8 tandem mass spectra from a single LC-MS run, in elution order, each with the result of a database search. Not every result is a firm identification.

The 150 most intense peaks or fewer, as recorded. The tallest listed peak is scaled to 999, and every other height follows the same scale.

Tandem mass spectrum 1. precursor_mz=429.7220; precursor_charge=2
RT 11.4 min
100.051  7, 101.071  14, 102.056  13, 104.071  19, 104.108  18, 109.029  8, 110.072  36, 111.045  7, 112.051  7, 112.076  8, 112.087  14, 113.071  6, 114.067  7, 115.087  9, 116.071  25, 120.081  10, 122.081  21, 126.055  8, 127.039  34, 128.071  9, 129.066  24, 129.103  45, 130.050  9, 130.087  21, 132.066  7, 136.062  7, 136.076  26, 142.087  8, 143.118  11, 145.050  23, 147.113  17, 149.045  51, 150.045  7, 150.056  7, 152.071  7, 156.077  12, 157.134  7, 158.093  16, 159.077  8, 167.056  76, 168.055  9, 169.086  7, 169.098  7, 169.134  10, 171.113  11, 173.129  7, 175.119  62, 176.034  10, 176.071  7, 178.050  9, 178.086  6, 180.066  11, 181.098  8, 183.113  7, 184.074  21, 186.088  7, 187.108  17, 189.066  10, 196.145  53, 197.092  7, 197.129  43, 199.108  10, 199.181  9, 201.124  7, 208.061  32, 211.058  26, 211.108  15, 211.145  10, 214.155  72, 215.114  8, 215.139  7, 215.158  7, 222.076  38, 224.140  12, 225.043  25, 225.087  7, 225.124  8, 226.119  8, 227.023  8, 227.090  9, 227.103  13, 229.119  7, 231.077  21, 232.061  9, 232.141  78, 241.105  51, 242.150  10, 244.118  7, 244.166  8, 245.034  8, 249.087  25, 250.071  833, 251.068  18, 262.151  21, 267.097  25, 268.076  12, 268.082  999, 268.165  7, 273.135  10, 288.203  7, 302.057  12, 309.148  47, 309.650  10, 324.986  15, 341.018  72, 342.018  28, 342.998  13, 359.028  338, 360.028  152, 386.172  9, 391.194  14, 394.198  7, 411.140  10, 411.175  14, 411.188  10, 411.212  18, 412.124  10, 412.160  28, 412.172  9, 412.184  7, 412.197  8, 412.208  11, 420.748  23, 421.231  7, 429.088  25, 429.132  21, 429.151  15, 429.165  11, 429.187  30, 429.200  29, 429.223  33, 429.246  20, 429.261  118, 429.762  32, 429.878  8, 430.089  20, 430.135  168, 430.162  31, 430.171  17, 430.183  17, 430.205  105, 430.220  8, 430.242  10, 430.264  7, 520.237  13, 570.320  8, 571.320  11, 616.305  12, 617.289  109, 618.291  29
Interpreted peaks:
m/z 175.119: y1 +R
m/z 262.151: y2 +S
m/z 391.194: y3 +Q[Deamidated]
m/z 520.237: y4 +E
m/z 617.289: y5 +P
m/z 309.148: y5^2
m/z 242.150: b2 +QI
m/z 158.093: y1-NH3
m/z 224.140: b2-H2O
m/z 225.124: b2-NH3
m/z 101.071: a1
m/z 214.155: a2
m/z 102.056: imm(E)
m/z 112.087: imm(R-NH3)
m/z 215.158: a2 13C
m/z 309.650: y5^2 13C
m/z 618.291: y5 13C
Best candidate: QIPEQ[Deamidated]SR (fairly high)
Elemental formula: C35H59N11O14
Error: +6.0 ppm
Order not fixed by the main ion series: Q1-I2

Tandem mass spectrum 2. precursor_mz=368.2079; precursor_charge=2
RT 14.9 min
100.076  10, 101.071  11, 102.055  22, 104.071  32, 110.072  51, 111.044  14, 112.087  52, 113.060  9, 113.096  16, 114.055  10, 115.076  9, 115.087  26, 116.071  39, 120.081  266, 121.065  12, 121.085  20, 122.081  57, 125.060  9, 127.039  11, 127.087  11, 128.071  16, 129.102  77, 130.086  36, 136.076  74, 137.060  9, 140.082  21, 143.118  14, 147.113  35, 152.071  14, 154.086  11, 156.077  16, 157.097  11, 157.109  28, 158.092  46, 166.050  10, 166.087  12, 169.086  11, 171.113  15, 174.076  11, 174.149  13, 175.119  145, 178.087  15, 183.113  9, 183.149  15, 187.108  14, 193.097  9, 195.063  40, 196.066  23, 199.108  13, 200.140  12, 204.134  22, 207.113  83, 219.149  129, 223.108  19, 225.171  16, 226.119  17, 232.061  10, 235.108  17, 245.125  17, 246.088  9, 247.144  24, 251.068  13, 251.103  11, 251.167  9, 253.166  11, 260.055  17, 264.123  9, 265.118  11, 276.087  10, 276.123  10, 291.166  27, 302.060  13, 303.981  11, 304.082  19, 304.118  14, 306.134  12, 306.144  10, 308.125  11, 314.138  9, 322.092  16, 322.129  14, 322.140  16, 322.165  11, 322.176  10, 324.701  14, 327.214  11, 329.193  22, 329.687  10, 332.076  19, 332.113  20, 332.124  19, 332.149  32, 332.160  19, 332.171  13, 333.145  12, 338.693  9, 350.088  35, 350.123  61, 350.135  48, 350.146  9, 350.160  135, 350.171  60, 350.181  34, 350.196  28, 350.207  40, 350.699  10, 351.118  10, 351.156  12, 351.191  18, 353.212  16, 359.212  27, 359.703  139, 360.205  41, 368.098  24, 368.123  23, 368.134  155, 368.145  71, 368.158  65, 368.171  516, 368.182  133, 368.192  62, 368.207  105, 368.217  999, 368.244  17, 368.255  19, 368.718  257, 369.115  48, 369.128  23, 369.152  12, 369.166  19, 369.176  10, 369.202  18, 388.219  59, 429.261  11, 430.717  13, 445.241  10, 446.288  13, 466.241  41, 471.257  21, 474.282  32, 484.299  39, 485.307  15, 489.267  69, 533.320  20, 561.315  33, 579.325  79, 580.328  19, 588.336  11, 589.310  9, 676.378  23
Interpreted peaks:
m/z 147.113: y1 +K
m/z 204.134: y2 +G
m/z 291.166: y3 +S
m/z 388.219: y4 +P
m/z 489.267: y5 +T
m/z 588.336: y6 +V
m/z 247.144: b2 +FV
m/z 445.241: b4 +TP
m/z 129.102: y1-H2O
m/z 130.086: y1-NH3
m/z 187.108: y2-NH3
m/z 471.257: y5-H2O
m/z 219.149: a2
m/z 368.207: precursor^2
m/z 120.081: imm(F)
m/z 121.085: imm(F) 13C
Best candidate: FVTPSGK (fairly high)
Elemental formula: C34H54N8O10
Error: +6.7 ppm
Order not fixed by the main ion series: none

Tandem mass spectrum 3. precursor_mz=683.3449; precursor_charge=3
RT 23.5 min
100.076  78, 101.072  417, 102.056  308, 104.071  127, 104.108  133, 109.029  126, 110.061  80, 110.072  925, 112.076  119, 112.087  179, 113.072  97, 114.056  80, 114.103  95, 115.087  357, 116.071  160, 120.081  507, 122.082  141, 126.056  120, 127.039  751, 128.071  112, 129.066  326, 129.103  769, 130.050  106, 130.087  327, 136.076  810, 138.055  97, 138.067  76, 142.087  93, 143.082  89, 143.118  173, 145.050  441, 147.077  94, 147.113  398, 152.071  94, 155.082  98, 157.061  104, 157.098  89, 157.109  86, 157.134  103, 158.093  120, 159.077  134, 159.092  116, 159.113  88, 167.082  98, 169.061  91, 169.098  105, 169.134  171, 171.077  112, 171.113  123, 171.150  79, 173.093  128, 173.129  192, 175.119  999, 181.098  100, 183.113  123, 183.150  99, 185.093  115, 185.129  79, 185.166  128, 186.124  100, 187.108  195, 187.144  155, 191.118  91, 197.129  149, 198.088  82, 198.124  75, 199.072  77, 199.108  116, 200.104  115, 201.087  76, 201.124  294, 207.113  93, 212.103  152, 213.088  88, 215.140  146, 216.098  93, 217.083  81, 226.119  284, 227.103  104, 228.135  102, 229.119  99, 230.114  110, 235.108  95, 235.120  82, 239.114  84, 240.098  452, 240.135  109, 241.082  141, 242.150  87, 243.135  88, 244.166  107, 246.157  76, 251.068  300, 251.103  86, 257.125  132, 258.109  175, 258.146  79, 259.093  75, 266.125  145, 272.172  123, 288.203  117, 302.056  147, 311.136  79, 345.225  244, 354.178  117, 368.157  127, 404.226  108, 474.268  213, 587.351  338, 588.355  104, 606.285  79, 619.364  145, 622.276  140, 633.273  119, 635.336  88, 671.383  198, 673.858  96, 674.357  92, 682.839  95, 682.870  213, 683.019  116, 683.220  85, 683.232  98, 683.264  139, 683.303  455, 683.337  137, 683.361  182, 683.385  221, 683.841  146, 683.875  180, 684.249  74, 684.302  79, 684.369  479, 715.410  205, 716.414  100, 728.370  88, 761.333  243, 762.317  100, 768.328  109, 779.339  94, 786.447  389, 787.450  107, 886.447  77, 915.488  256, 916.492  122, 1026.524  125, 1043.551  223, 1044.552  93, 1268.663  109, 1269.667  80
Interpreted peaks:
m/z 175.119: y1 +R
m/z 288.203: y2 +L
m/z 345.225: y3 +G
m/z 474.268: y4 +E
m/z 587.351: y5 +L
m/z 715.410: y6 +Q
m/z 786.447: y7 +A
m/z 915.488: y8 +E
m/z 1043.551: y9 +Q
m/z 1268.663: y11 +PQ
m/z 258.109: b2 +Q[Deamidated]Q
m/z 779.339: b6
m/z 157.109: y1-H2O
m/z 158.093: y1-NH3
m/z 1026.524: y9-NH3
m/z 886.447: y15-H2O^2
m/z 240.098: b2-H2O
m/z 241.082: b2-NH3
m/z 368.157: b3-H2O
m/z 633.273: b5-H2O
m/z 761.333: b6-H2O
m/z 762.317: b6-NH3
m/z 622.276: b10-H2O^2
m/z 102.056: a1
m/z 230.114: a2
m/z 354.178: internal-QPQ
m/z 101.072: imm(Q)
m/z 110.072: imm(H)
m/z 112.087: imm(R-NH3)
m/z 588.355: y5 13C
m/z 716.414: y6 13C
m/z 787.450: y7 13C
m/z 916.492: y8 13C
m/z 1044.552: y9 13C
m/z 1269.667: y11 13C
Best candidate: Q[Deamidated]QQQHQPQQEAQLEGLR at M+1 (medium) / QQ[Deamidated]QQHQPQQEAQLEGLR at M+1 (very low)

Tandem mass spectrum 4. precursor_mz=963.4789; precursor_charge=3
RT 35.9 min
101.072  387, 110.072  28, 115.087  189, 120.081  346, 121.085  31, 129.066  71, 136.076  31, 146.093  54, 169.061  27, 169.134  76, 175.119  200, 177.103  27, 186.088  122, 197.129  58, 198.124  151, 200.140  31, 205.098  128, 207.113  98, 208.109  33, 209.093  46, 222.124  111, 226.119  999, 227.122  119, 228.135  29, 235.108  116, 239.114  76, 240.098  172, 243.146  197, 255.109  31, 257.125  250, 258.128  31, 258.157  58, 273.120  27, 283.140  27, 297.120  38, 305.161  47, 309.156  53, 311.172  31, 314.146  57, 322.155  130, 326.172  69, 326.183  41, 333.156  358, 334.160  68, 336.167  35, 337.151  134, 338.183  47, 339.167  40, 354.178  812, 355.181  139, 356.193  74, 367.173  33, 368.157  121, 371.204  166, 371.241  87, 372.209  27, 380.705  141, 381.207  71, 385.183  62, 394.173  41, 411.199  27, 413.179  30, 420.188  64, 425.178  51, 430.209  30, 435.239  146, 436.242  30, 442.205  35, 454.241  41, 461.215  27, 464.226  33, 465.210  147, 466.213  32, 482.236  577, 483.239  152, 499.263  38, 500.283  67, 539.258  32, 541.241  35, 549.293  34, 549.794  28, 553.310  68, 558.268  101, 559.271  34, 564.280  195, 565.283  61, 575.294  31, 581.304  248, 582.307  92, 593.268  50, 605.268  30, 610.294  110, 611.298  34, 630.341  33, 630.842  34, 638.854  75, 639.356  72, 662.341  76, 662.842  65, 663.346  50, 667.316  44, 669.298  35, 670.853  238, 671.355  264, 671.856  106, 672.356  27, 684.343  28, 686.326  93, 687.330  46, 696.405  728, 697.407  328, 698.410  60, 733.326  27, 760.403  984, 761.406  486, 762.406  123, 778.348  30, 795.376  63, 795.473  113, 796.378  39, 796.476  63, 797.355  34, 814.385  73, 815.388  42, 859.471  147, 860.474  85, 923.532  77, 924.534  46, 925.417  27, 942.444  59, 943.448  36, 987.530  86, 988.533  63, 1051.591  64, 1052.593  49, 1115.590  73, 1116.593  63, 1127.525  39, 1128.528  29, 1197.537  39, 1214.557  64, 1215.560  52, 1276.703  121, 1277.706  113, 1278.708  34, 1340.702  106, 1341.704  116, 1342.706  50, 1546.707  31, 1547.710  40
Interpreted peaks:
m/z 175.119: y1 +R
m/z 322.155: y2 +M[Oxidation]
m/z 435.239: y3 +I
m/z 564.280: y4 +E
m/z 760.403: y6 +PV
m/z 380.705: y6^2
m/z 859.471: y7 +V
m/z 987.530: y8 +Q
m/z 1115.590: y9 +Q
m/z 1340.702: y11 +PQ
m/z 670.853: y11^2
m/z 205.098: b2 +FG
m/z 333.156: b3 +Q
m/z 430.209: b4 +P
m/z 558.268: b5 +Q
m/z 686.326: b6 +Q
m/z 814.385: b7 +Q
m/z 942.444: b8 +Q
m/z 1127.525: b10 +GQ
m/z 1214.557: b11 +S
m/z 1546.707: b14 +FGQ
m/z 258.157: y2-CH4SO
m/z 371.241: y3-CH4SO
m/z 500.283: y4-CH4SO
m/z 696.405: y6-CH4SO
m/z 795.473: y7-CH4SO
m/z 923.532: y8-CH4SO
m/z 1051.591: y9-CH4SO
m/z 549.293: y9-H2O^2
m/z 1276.703: y11-CH4SO
m/z 638.854: y11-CH4SO^2
m/z 662.341: y11-NH3^2
m/z 413.179: b4-NH3
m/z 541.241: b5-NH3
m/z 669.298: b6-NH3
m/z 797.355: b7-NH3
m/z 925.417: b8-NH3
m/z 1197.537: b11-NH3
m/z 177.103: a2
m/z 305.161: a3
m/z 255.109: internal-GQS-H2O
m/z 273.120: internal-GQS
m/z 283.140: internal-GQP
m/z 314.146: internal-QQG
m/z 326.172: internal-PVE
m/z 354.178: internal-QPQ
m/z 356.193: internal-QQV
m/z 385.183: internal-QQQ
m/z 411.199: internal-GQPQ
m/z 420.188: internal-GQSF
m/z 442.205: internal-QQQG
m/z 482.236: internal-QPQQ
m/z 581.304: internal-PQQQV
m/z 610.294: internal-PQQQQ
m/z 667.316: internal-PQQQQG
m/z 101.072: imm(Q)
m/z 120.081: imm(F)
m/z 121.085: imm(F) 13C
m/z 334.160: b3 13C
m/z 355.181: internal-QPQ 13C
m/z 381.207: y6^2 13C
m/z 436.242: y3 13C
m/z 483.239: internal-QPQQ 13C
m/z 549.794: y9-H2O^2 13C
m/z 559.271: b5 13C
m/z 565.283: y4 13C
m/z 582.307: internal-PQQQV 13C
m/z 611.298: internal-PQQQQ 13C
m/z 639.356: y11-CH4SO^2 13C
m/z 662.842: y11-NH3^2 13C
m/z 663.346: y11-NH3^2 13C2
m/z 671.355: y11^2 13C
m/z 671.856: y11^2 13C2
m/z 672.356: y11^2 13C3
m/z 687.330: b6 13C
m/z 697.407: y6-CH4SO 13C
m/z 698.410: y6-CH4SO 13C2
m/z 761.406: y6 13C
m/z 762.406: y6 13C2
m/z 796.476: y7-CH4SO 13C
m/z 815.388: b7 13C
m/z 860.474: y7 13C
m/z 924.534: y8-CH4SO 13C
m/z 943.448: b8 13C
m/z 988.533: y8 13C
m/z 1052.593: y9-CH4SO 13C
m/z 1116.593: y9 13C
m/z 1128.528: b10 13C
m/z 1215.560: b11 13C
m/z 1277.706: y11-CH4SO 13C
m/z 1278.708: y11-CH4SO 13C2
m/z 1341.704: y11 13C
m/z 1342.706: y11 13C2
m/z 1547.710: b14 13C
Best candidate: FGQPQQQQGQSFGQPQQQVPVEIM[Oxidation]R at M+2 (high)
Elemental formula: C124H192N38O40S
Order not fixed by the main ion series: F1-G2, G9-Q10, F12-Q14, P15-Q16, P20-V21

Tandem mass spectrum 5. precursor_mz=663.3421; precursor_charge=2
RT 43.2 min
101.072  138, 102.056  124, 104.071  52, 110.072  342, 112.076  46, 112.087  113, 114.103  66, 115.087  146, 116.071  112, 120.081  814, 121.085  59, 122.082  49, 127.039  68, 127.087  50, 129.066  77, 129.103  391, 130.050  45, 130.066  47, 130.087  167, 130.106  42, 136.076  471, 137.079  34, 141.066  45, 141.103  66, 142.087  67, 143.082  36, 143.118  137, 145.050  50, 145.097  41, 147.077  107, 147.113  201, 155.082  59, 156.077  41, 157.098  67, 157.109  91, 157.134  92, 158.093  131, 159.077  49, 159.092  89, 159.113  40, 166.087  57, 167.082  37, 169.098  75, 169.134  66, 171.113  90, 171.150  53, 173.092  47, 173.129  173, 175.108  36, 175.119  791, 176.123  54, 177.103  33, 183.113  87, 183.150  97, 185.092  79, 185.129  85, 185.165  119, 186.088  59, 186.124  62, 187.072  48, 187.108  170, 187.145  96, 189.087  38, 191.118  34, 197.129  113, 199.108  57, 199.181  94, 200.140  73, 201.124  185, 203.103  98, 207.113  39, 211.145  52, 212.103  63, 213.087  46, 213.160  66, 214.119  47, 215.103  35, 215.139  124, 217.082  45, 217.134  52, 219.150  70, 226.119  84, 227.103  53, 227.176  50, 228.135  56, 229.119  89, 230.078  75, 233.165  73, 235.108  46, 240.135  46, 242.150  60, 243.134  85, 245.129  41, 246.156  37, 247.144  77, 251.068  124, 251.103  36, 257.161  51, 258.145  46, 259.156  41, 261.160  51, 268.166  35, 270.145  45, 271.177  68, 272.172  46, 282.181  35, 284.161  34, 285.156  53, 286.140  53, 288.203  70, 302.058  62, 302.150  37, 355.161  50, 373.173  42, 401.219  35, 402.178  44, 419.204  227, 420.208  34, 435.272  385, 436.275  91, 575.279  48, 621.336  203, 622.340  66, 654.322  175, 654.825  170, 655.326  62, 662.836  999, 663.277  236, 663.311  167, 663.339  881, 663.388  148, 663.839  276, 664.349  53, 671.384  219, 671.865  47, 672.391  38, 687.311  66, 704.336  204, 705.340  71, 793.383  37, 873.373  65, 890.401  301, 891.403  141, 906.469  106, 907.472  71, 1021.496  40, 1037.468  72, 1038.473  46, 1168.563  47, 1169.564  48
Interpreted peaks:
m/z 175.119: y1 +R
m/z 288.203: y2 +L
m/z 435.272: y3 +F
m/z 621.336: y5 +AD
m/z 793.383: y7 +GD
m/z 906.469: y8 +L
m/z 1021.496: y9 +D
m/z 1168.563: y10 +F
m/z 419.204: b3 +RFD
m/z 704.336: b6 +LGD
m/z 890.401: b8 +AD
m/z 1037.468: b9 +F
m/z 157.109: y1-H2O
m/z 158.093: y1-NH3
m/z 271.177: y2-NH3
m/z 402.178: b3-NH3
m/z 687.311: b6-NH3
m/z 873.373: b8-NH3
m/z 654.322: precursor-NH3^2
m/z 662.836: precursor^2
m/z 286.140: internal-DLG
m/z 112.087: imm(R-NH3)
m/z 120.081: imm(F)
m/z 121.085: imm(F) 13C
m/z 176.123: y1 13C
m/z 420.208: b3 13C
m/z 436.275: y3 13C
m/z 622.340: y5 13C
m/z 654.825: precursor-NH3^2 13C
m/z 655.326: precursor-NH3^2 13C2
m/z 663.339: precursor^2 13C
m/z 663.839: precursor^2 13C2
m/z 705.340: b6 13C
m/z 891.403: b8 13C
m/z 907.472: y8 13C
m/z 1038.473: b9 13C
m/z 1169.564: y10 13C
Best candidate: RFDLGDADFLR at M+1 (high)
Elemental formula: C59H89N17O18
Order not fixed by the main ion series: G5-D6, A7-D8

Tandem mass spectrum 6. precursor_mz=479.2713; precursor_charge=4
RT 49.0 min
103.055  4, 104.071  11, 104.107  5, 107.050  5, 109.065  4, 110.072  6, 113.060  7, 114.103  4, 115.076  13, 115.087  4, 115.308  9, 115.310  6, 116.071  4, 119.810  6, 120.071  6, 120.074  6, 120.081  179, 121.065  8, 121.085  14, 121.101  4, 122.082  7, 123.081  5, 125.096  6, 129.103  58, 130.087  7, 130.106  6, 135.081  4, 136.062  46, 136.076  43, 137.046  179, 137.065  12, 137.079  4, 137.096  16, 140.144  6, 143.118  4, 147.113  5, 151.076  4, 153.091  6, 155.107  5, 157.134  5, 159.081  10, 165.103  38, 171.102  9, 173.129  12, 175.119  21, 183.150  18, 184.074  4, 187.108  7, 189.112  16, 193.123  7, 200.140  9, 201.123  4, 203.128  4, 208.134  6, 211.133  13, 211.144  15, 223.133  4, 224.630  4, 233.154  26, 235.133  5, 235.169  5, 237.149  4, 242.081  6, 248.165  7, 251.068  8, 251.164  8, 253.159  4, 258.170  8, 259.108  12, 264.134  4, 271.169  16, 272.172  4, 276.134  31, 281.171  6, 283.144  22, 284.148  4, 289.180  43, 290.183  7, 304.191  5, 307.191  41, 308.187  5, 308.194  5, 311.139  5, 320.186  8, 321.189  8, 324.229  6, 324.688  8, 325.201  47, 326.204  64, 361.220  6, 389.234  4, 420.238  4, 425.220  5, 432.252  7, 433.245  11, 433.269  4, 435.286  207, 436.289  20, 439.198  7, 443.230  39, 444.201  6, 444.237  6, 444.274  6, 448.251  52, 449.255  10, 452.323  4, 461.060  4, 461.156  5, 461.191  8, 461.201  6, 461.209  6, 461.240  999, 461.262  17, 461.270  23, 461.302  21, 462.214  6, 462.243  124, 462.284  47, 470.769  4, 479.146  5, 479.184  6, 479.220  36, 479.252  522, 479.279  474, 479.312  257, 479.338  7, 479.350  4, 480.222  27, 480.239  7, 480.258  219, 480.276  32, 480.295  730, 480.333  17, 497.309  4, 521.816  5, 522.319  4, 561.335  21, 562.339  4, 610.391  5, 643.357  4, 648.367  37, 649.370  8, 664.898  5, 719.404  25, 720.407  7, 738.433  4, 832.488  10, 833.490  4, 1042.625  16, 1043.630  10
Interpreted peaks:
m/z 175.119: y1 +R
m/z 361.220: y2 +K[Carboxymethyl]
m/z 448.251: y3 +S
m/z 224.630: y3^2
m/z 561.335: y4 +L
m/z 281.171: y4^2
m/z 648.367: y5 +S
m/z 324.688: y5^2
m/z 719.404: y6 +A
m/z 832.488: y7 +L
m/z 1042.625: y9 +PL
m/z 521.816: y9^2
m/z 664.898: y12^2 +SAK
m/z 738.433: y13^2 +F
m/z 276.134: b2 +FQ
m/z 439.198: b3 +Y
m/z 259.108: b2-NH3
m/z 120.081: imm(F)
m/z 136.076: imm(Y)
m/z 121.085: imm(F) 13C
m/z 137.079: imm(Y) 13C
m/z 449.255: y3 13C
m/z 522.319: y9^2 13C
m/z 562.339: y4 13C
m/z 649.370: y5 13C
m/z 720.407: y6 13C
m/z 833.490: y7 13C
m/z 1043.630: y9 13C
Best candidate: FQYFSAKPLLASLSK[Carboxymethyl]R (medium)

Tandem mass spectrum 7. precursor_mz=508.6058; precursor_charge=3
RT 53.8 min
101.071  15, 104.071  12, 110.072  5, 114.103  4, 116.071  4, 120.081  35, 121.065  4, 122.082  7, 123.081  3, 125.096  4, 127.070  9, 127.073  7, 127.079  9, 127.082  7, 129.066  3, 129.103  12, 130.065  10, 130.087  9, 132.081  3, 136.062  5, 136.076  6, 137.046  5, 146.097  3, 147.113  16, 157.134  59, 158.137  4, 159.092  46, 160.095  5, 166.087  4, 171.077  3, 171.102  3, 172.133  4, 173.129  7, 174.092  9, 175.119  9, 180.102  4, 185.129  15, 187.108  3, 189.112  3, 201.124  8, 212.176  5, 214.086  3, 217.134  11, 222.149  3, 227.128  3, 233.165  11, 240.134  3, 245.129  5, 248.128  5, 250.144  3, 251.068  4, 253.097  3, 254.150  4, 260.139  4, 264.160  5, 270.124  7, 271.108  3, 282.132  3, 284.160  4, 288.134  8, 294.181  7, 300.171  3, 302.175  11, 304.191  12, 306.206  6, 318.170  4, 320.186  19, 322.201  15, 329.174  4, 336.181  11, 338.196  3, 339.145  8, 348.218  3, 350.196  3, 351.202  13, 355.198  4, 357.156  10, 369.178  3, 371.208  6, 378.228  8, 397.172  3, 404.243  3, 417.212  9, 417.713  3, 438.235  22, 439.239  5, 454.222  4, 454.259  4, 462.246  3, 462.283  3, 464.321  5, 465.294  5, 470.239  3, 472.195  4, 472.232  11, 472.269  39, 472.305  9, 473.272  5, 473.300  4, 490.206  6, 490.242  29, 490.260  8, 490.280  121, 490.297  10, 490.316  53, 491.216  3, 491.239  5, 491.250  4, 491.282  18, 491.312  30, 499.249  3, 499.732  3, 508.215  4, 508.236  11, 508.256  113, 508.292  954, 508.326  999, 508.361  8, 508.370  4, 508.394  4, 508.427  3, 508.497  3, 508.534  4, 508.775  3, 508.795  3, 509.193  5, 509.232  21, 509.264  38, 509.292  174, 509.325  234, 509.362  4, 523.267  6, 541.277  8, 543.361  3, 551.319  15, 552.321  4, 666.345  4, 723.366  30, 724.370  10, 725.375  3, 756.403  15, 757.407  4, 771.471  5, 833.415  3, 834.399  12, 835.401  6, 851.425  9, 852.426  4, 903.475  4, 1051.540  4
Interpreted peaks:
m/z 147.113: y1 +K
m/z 294.181: y2 +F
m/z 351.202: y3 +G
m/z 438.235: y4 +S
m/z 551.319: y5 +L
m/z 666.345: y6 +D
m/z 723.366: y7 +G
m/z 851.425: y8 +Q
m/z 1051.540: y10 +SI
m/z 185.129: b2 +AI
m/z 371.208: b3 +W
m/z 129.103: y1-H2O
m/z 130.087: y1-NH3
m/z 833.415: y8-H2O
m/z 834.399: y8-NH3
m/z 417.212: y8-H2O^2
m/z 541.277: b5-H2O
m/z 157.134: a2
m/z 101.071: imm(Q)
m/z 120.081: imm(F)
m/z 159.092: imm(W)
m/z 158.137: a2 13C
m/z 160.095: imm(W) 13C
m/z 417.713: y8-H2O^2 13C
m/z 439.239: y4 13C
m/z 552.321: y5 13C
m/z 724.370: y7 13C
m/z 725.375: y7 13C2
m/z 835.401: y8-NH3 13C
m/z 852.426: y8 13C
Best candidate: AIWTSIQGDLSGFK at M+1 (high)
Elemental formula: C70H107N17O21
Order not fixed by the main ion series: A1-I2, S5-I6

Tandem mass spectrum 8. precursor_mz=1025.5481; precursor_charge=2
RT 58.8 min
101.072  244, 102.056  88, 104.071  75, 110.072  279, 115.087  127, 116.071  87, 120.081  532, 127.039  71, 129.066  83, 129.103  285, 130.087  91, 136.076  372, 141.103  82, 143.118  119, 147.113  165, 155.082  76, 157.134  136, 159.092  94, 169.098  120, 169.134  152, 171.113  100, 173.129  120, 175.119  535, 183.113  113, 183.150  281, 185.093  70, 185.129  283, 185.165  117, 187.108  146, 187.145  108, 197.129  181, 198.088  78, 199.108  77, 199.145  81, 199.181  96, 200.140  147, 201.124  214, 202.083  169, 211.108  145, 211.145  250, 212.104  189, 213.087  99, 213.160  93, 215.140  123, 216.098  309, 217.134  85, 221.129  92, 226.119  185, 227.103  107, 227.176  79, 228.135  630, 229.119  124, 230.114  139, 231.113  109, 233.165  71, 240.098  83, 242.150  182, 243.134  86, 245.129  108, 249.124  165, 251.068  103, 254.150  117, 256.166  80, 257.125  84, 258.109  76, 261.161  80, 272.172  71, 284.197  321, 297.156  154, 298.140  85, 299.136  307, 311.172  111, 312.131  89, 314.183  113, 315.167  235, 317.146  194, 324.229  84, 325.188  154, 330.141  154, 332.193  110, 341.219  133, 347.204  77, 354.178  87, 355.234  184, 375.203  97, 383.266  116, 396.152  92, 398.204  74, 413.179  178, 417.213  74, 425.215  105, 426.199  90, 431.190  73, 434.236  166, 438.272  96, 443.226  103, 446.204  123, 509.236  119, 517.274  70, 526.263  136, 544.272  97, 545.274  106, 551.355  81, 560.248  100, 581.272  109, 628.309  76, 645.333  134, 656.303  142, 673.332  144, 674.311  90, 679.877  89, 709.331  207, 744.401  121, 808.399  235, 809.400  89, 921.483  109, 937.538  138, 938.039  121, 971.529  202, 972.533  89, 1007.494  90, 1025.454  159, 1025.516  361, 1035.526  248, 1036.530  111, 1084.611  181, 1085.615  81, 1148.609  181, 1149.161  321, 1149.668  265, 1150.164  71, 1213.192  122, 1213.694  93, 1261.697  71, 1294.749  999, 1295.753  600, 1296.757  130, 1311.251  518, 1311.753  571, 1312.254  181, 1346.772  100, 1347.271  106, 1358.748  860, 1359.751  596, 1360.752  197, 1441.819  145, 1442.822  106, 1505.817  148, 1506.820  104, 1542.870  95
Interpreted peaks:
m/z 175.119: y1 +R
m/z 347.204: y3 +AT
m/z 434.236: y4 +S
m/z 581.272: y5 +M[Oxidation]
m/z 709.331: y6 +Q
m/z 808.399: y7 +V
m/z 921.483: y8 +I
m/z 1035.526: y9 +N
m/z 1148.609: y10 +L
m/z 1261.697: y11 +I
m/z 1358.748: y12 +P
m/z 679.877: y12^2
m/z 1505.817: y13 +F
m/z 228.135: b2 +LN
m/z 315.167: b3 +S
m/z 443.226: b4 +Q
m/z 544.272: b5 +T
m/z 417.213: y4-NH3
m/z 517.274: y5-CH4SO
m/z 645.333: y6-CH4SO
m/z 971.529: y9-CH4SO
m/z 1084.611: y10-CH4SO
m/z 1294.749: y12-CH4SO
m/z 1441.819: y13-CH4SO
m/z 744.401: y13-H2O^2
m/z 1542.870: y14-CH4SO
m/z 211.108: b2-NH3
m/z 297.156: b3-H2O
m/z 298.140: b3-NH3
m/z 425.215: b4-H2O
m/z 426.199: b4-NH3
m/z 526.263: b5-H2O
m/z 673.332: b6-H2O
m/z 674.311: b6-NH3
m/z 200.140: a2
m/z 299.136: internal-SQT-H2O
m/z 312.131: internal-NSQ-H2O
m/z 317.146: internal-SQT
m/z 324.229: internal-PIL
m/z 330.141: internal-NSQ
m/z 341.219: internal-ILN
m/z 431.190: internal-NSQT
m/z 438.272: internal-PILN
m/z 551.355: internal-PILNI
m/z 101.072: imm(Q)
m/z 120.081: imm(F)
m/z 545.274: b5 13C
m/z 809.400: y7 13C
m/z 972.533: y9-CH4SO 13C
m/z 1036.530: y9 13C
m/z 1085.615: y10-CH4SO 13C
m/z 1295.753: y12-CH4SO 13C
m/z 1296.757: y12-CH4SO 13C2
m/z 1359.751: y12 13C
m/z 1360.752: y12 13C2
m/z 1442.822: y13-CH4SO 13C
m/z 1506.820: y13 13C
Best candidate: LNSQTFPILNIVQM[Oxidation]SATR at M+1 (high)
Elemental formula: C89H149N25O28S
Order not fixed by the main ion series: L1-N2, A16-T17

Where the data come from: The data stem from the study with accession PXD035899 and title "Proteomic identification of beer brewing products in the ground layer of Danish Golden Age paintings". Palaeoproteomic analysis of the ground layer of canvas paintings from the Danish Golden Age, to identify the protein-based materials used. Samples from ten paintings were digested and measured by LC-MS/MS alongside laboratory blanks, and the data were also processed with a metabolomics workflow. Canvas samples extracted in GuHCl/TCEP/CAA/Tris at 80°C, LysC then trypsin digestion, C18 stage-tip cleanup; nanoLC C18 77 min gradient, DDA on Q Exactive HF (pilot top12, main top10) or Q Exactive HF-X. Sample conditions: material: painting ground layer (canvas). The digest was prepared with trypsin. The spectra come from Q Exactive HF, and fragmentation was by HCD.